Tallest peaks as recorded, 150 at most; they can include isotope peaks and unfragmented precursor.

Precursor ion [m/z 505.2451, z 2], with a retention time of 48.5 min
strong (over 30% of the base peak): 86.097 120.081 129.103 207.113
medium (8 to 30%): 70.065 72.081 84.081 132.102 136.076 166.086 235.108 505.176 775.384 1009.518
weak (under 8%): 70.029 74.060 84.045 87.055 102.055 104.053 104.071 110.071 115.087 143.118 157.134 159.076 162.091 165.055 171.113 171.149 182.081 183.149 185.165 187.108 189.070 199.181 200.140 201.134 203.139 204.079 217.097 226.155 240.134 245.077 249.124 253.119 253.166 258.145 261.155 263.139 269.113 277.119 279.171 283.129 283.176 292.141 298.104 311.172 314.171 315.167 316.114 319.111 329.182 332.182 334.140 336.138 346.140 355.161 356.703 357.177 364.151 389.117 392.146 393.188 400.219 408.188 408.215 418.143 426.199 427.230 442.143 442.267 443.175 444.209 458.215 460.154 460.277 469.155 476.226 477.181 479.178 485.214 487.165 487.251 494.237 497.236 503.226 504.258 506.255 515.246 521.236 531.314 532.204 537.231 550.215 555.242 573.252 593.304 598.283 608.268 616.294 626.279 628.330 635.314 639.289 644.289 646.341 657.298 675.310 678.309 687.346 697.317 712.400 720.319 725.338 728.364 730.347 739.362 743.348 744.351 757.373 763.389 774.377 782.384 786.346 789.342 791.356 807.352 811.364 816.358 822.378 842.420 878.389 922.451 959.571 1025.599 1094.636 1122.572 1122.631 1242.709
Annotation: 132.102: y1 | 203.139: y2 | 332.182: y3 | 460.277: y4 | 531.314: y5 | 646.341: y6 | 775.384: y7 | 922.451: y8 | 235.108: b2 | 364.151: b3 | 479.178: b4 | 550.215: b5 | 678.309: b6 | 807.352: b7 | 878.389: b8 | 314.171: y3-H2O | 442.267: y4-H2O | 628.330: y6-H2O | 757.373: y7-H2O | 217.097: b2-H2O | 346.140: b3-H2O | 532.204: b5-H2O | 789.342: b7-H2O | 207.113: a2 | 200.140: int(AK) | 240.134: int(KE-H2O) | 245.077: int(ED) | 249.124: int(FE-CO) | 258.145: int(KE) | 277.119: int(FE) | 298.104: int(EDA-H2O) | 311.172: int(AKE-H2O) | 315.167: int(DAK) | 316.114: int(EDA) | 329.182: int(AKE) | 392.146: int(FED) | 400.219: int(AKEA) | 444.209: int(EDAK) | 84.045: imm. E-H2O | 84.081: imm. K-NH3 | 86.097: imm. L/I | 102.055: imm. E | 120.081: imm. F
Likeliest peptide: SFEDAKEAL (prob. 99%)
Mods: none
Formula: C44H68N10O17
Monoisotopic mass: 1008.4764 Da
Cleavages seen: 8 of 8
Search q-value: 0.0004
Residues whose order the peaks leave open: none

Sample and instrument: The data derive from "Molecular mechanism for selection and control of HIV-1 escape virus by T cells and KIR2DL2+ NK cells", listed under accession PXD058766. Species in the dataset: Homo sapiens and Human immunodeficiency virus 1. Experimental condition: strain: CD4.221-C*12:02; material: B lymphoblastoid cells; treatment: HIV-1 NL4-3 PolV472A infection; genotype: virus Pol V472A mutant; time: 3 days post infection; extract: HLA class I peptides (W6/32 immunoprecipitation); fraction: even fraction pool. Digestion enzyme: none used. Instrument: Q Exactive HF.